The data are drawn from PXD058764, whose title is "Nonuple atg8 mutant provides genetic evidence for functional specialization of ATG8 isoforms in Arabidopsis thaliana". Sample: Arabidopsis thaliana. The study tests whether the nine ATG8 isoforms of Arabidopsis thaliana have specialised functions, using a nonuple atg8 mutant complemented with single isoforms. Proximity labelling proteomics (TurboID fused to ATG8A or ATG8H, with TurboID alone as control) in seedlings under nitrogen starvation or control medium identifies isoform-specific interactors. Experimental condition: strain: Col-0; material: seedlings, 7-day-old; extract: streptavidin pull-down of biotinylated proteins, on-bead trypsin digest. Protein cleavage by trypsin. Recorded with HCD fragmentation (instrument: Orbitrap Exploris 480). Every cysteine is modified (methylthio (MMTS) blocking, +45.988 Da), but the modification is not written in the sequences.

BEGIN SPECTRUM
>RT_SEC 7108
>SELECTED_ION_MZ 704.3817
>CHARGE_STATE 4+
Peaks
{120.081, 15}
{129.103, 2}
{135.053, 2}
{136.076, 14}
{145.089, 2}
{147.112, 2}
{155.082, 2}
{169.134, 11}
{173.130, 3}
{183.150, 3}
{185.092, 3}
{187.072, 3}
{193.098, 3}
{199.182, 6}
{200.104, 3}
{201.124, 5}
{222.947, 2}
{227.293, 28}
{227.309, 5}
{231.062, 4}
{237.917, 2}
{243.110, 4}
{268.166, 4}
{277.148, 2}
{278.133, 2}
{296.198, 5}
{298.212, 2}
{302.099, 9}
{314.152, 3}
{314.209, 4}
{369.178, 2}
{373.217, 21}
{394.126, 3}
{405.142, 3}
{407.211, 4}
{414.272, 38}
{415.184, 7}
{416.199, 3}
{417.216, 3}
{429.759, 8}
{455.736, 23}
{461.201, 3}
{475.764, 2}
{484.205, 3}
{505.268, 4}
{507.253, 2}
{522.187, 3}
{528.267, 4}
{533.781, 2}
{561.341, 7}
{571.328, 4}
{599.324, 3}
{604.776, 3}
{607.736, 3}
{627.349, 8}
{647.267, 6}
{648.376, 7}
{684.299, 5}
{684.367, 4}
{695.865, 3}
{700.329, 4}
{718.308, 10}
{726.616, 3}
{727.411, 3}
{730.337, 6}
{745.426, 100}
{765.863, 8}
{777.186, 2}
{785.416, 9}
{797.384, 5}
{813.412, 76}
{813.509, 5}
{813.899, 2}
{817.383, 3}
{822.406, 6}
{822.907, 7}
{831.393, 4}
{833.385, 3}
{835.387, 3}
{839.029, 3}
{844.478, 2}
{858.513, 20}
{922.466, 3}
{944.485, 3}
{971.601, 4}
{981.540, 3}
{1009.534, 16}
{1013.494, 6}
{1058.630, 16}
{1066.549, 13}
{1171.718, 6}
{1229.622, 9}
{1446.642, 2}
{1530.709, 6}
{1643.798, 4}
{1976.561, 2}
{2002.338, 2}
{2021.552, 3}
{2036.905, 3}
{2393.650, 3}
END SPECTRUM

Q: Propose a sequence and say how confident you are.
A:
1) ILREDGEPVGYN[Deamidated]DALISILPSFPGIK (0.95)

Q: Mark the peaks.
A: 120.08: Imm-F, 129.10: y1-18, 136.08: Imm-Y, 147.11: y1, 155.08: internal-PG, 173.13: internal-IS-28, 185.09: internal-PS, 187.07: internal-GE, 199.18: a2, 201.12: internal-IS, 231.06: internal-N[Deamidated]D, 268.17: internal-PGI, 296.20: internal-LIS-18, 298.21: internal-ALI, 302.10: internal-EDG, 314.21: internal-LIS, 373.22: y7^2+, 394.13: internal-YN[Deamidated]D, 407.21: b7^2+, 414.27: y4, 415.18: internal-N[Deamidated]DAL, 417.22: internal-PVGY, 429.76: y8^2+, 455.74: b8^2+, 505.27: b9^2+, 533.78: b10^2+, 561.34: y5, 599.32: internal-PSFPGI, 627.35: b5, 647.27: internal-PVGYN[Deamidated]D, 648.38: y6, 684.37: b6, 727.41: y7-18, 730.34: b13^2+, 745.43: y7, 765.86: b14^2+, 785.42: a7, 813.41: b7, 813.90: b15-17^2+, 822.41: b15^2+, 822.91: b15^2+ isotope, 858.51: y8, 922.47: b17^2+, 971.60: y9, 981.54: a9, 1009.53: b9, 1058.63: y10, 1066.55: b10, 1171.72: y11, 1229.62: b11, 1530.71: b14, 1643.80: b15

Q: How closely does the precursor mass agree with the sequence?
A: We calculate m/z 704.3786, so the error is +4.5 ppm.